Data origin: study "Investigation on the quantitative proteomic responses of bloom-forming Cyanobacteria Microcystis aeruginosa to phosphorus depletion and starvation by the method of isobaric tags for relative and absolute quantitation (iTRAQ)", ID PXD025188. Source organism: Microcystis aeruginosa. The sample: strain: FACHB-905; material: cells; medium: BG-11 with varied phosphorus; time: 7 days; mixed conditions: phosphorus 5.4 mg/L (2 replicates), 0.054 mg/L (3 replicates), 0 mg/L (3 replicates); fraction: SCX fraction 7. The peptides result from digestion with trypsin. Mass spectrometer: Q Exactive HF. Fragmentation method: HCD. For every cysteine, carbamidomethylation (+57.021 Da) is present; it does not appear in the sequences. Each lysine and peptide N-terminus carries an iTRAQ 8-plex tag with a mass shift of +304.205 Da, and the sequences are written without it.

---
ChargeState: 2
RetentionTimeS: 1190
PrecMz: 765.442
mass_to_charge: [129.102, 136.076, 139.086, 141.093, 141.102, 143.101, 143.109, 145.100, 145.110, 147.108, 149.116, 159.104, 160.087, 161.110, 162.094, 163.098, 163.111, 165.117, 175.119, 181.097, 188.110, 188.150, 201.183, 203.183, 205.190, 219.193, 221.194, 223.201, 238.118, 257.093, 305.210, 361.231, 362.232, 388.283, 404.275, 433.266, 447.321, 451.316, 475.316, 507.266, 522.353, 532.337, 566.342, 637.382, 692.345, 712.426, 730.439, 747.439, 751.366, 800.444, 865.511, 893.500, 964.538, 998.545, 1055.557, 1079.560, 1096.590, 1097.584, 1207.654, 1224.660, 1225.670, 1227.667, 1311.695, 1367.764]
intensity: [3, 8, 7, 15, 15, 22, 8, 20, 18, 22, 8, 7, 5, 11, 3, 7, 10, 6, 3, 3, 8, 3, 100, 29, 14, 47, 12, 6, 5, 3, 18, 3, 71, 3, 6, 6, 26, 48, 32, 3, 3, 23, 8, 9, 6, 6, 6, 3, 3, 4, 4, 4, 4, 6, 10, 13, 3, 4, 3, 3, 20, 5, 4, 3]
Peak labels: 451.32 = y1; 566.34 = y2; 637.38 = y3; 800.44 = y4; 998.55 = y6; 1055.56 = y7; 362.23 = b1; 475.32 = b2; 532.34 = b3; 730.44 = b5; 893.50 = b6; 964.54 = b7; 1079.56 = b8; 712.43 = b5-H2O; 447.32 = a2; 136.08 = immonium Y; 305.21 = cleaved tag
Proposed sequence: GIGPTYADK (99%)
Molecular formula: C55[13C]14H112N16[15N]2O20; Share of listed intensity explained: 37%; Backbone bonds with an ion: 7 of 8; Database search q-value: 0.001; Protein match: Adenylosuccinate synthetase (purA, B0JXF6); Residues: 131-139; Measured neutral mass: 1528.869 Da; Stretches of unproven order: P4-T5